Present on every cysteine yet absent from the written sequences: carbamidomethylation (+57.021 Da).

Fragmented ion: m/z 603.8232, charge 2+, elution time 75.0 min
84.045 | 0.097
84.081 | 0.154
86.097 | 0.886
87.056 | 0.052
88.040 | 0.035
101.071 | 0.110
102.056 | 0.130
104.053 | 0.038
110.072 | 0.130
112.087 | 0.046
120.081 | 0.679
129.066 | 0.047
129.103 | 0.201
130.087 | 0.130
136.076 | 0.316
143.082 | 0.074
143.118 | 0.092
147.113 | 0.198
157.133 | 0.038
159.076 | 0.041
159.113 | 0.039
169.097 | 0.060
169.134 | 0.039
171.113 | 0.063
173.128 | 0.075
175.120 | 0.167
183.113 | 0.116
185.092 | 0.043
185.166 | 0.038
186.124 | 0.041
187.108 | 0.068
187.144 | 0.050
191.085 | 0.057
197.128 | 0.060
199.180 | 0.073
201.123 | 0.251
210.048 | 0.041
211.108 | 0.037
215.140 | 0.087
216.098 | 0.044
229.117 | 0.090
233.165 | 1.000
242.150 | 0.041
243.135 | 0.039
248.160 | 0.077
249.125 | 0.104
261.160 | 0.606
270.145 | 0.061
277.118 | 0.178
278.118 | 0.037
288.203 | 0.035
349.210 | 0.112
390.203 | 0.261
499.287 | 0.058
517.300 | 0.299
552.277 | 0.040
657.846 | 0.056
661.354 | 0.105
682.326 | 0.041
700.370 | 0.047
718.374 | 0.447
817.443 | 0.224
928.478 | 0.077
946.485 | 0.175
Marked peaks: imm. E-H2O 84.045; imm. K-NH3 84.081; imm. L/I 86.097; imm. E 102.056; imm. F 120.081; y_1-H2O 129.103; y_1-NH3 130.087; y_1 147.113; internal-PA 169.097; internal-SP 185.092; internal-EV-CO 201.123; internal-EV-H2O 211.108; internal-EV 229.117; a_2 233.165; y_2 248.160; internal-FE-CO 249.125; b_2 261.160; internal-PAT 270.145; internal-FE 277.118; y_3 349.210; b_3 390.203; y_5-H2O 499.287; y_5 517.300; y_7 661.354; y_8-H2O 700.370; y_8 718.374; y_9 817.443; y_10-H2O 928.478; y_10 946.485
Peptide: LFEVGGSPATTK (99%)
Modifications: none; Calculated mass: 1205.6292 Da; Precursor error: +2.2 ppm; Share of listed intensity explained: 74%; Stretches of unproven order: L1-F2, G6-S7, P8-A9

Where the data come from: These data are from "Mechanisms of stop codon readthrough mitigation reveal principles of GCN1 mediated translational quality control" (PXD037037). Organisms in this study: Caenorhabditis elegans and Homo sapiens. Proteins were digested with trypsin. The instrument in this experiment was Q Exactive HF; ions were fragmented by HCD.